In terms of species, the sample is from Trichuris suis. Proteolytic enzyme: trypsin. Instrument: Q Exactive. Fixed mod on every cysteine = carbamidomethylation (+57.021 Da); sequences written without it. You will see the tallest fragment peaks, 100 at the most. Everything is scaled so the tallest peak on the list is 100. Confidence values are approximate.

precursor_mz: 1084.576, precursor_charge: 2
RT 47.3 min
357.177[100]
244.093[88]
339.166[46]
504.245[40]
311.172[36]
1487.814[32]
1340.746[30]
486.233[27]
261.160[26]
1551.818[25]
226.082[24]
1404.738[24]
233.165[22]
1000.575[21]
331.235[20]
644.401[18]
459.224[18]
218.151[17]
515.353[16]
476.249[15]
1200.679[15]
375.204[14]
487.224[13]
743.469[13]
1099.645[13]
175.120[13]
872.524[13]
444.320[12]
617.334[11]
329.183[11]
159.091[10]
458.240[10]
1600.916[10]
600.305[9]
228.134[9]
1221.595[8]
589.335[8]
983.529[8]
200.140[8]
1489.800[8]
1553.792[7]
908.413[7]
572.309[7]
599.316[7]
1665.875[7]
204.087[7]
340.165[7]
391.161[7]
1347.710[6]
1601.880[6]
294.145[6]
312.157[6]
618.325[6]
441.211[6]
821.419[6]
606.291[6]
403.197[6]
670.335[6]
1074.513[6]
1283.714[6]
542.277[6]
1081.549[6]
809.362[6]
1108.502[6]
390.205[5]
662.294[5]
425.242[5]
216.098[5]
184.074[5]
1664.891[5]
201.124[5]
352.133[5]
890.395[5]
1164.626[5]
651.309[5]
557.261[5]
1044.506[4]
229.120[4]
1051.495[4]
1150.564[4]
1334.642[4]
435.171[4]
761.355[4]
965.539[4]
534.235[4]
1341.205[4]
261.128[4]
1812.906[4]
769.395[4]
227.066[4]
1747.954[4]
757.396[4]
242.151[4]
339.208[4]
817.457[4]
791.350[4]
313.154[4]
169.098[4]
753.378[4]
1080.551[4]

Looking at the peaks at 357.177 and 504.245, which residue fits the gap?
gap=147.068; residue=phenylalanine (F); residue mass=147.068

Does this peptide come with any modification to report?
Yes, it carries oxidation on M8.

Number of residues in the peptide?
19 residues.

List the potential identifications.
ENIFIFGM[+15.9949]TVQEVEALLAK
Certainty: 90%
Lower-ranked matches: none

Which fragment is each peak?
[(200.14, "y2-H2O+"), (201.12, "y2-NH3+"), (216.10, "a2+"), (218.15, "y2+"), (226.08, "b2-H2O+"), (227.07, "b2-NH3+"), (228.13, "internal-NI"), (229.12, "internal-EV"), (233.17, "internal-IF-CO"), (244.09, "b2+"), (261.16, "internal-IF"), (329.18, "a3+"), (331.24, "y3+"), (339.17, "b3-H2O+"), (352.13, "internal-FGM[+15.9949]"), (357.18, "b3+"), (375.20, "internal-NIF"), (444.32, "y4+"), (476.25, "a4+"), (486.23, "b4-H2O+"), (487.22, "b4-NH3+"), (504.25, "b4+"), (515.35, "y5+"), (589.34, "a5+"), (599.32, "b5-H2O+"), (600.31, "b5-NH3+"), (617.33, "b5+"), (644.40, "y6+"), (743.47, "y7+"), (821.42, "b7+"), (872.52, "y8+"), (983.53, "y9-NH3+"), (1000.58, "y9+"), (1051.50, "b9-H2O+"), (1099.65, "y10+"), (1150.56, "b10-H2O+"), (1200.68, "y11+"), (1340.75, "y13-CH4SO+"), (1347.71, "y12+"), (1404.74, "y13+"), (1487.81, "y14-CH4SO+"), (1551.82, "y14+"), (1664.89, "y15+")]

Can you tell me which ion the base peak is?
Ion: b3+. m/z: 357.177. Corresponds to the first 3 residues (ENI), charge 1+.

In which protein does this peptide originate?
Alpha-1,4 glucan phosphorylase (M514_10296, A0A085NIT5), residues 1075 to 1093 (not unique: other genes encoding it, 1).